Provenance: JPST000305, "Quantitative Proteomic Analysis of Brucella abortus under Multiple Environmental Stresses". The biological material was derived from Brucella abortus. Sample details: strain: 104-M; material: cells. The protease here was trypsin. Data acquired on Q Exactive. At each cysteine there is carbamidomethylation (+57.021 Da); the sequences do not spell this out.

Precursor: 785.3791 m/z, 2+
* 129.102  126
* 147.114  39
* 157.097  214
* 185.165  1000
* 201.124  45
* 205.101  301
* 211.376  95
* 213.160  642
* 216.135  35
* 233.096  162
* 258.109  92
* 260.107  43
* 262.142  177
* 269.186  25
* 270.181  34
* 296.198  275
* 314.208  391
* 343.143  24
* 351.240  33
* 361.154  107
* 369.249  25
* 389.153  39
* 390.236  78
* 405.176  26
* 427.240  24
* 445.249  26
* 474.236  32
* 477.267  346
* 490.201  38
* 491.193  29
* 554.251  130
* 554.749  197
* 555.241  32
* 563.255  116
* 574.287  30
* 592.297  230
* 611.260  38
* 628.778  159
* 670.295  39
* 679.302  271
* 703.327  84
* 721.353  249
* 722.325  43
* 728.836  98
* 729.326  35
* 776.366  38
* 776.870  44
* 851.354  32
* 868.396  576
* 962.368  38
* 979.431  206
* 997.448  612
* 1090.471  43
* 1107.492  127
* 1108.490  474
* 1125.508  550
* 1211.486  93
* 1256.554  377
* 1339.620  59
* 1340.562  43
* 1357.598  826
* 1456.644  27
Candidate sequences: {"LVTMQEFEDSKDK": "high"}
Mods: none
Elemental formula: C67H108N16O25S
Calculated mass: 1568.7392 Da
Precursor error: +2.8 ppm
Cleavages seen: 10 of 12
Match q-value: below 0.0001
Protein: ATP-dependent zinc metalloprotease FtsH (ftsH, Q57BI9)
Residues: 384-396
Precursor neutral mass: 1568.744 Da
Order not fixed by the main ion series: E6-E8
Labelled peaks:
185.165 a2
1357.598 y11
213.160 b2
997.448 y8
1125.508 y9
1108.490 y9-NH3
314.208 b3
1256.554 y10
477.267 y4
205.101 TM-CO internal
296.198 b3-H2O
679.302 y11^2
592.297 y5
979.431 y8-H2O
554.749 y9-NH3^2
262.142 y2
233.096 TM internal
628.778 y10^2
554.251 y9-H2O^2
1107.492 y9-H2O
129.102 y1-H2O
563.255 y9^2
361.154 TMQ internal
728.836 y12^2
258.109 QE internal
703.327 y6-H2O
390.236 y3
201.124 VT internal
776.870 precursor-NH3^2
260.107 MQ internal
1340.562 y11-NH3
389.153 MQE internal
147.114 y1
670.295 y11-H2O^2
490.201 TMQE internal
776.366 precursor-H2O^2
216.135 SK internal
574.287 y5-H2O
445.249 b4
405.176 QEF internal
427.240 b4-H2O
343.143 TMQ-H2O internal